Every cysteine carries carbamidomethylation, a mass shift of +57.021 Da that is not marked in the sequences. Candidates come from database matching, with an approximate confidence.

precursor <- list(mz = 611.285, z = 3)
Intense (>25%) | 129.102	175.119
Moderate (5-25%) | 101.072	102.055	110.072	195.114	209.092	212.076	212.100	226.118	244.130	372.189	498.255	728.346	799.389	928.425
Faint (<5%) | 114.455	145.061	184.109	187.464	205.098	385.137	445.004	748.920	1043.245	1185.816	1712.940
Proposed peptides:
#1 DKQSGEMKEATEWHR	secure, 98%
Modified residues: none
Formula: C76H118N24O27S
Monoisotopic mass: 1830.8319 Da
Bonds covered: 7 of 14
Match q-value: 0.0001
Neutral mass: 1830.833 Da
Peak labels: 101.072 (immonium Q); 102.055 (immonium E); 110.072 (immonium H); 175.119 (y1); 226.118 (b2-H2O); 244.130 (b2); 372.189 (b3); 498.255 (y3); 728.346 (y5); 799.389 (y6); 928.425 (y7)

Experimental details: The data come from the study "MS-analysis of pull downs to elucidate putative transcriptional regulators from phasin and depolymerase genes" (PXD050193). The analysed material came from Cupriavidus necator H16. Promoter pull-down assays with crude protein extracts of a Ralstonia eutropha (Cupriavidus necator) H16-derived PHA copolymer-producing strain were used to find putative transcriptional regulators of the phasin gene phaP1 and the depolymerase genes phaZ3 and phaZ5. Extracts came from the growth phase (24 h, basal PHA) and the PHA-accumulation phase (72 h) on canola oil. Sample conditions: strain: Re2058/pCB113 (derived from H16); material: promoter pull-down eluate from crude protein extract; medium: mineral salts medium with canola oil and urea; treatment: promoter DNA pull-down. Digestion protease: trypsin. Spectra from Q Exactive HF. Fragment m/z values are singly charged equivalents where a charge could be assigned, and as recorded otherwise.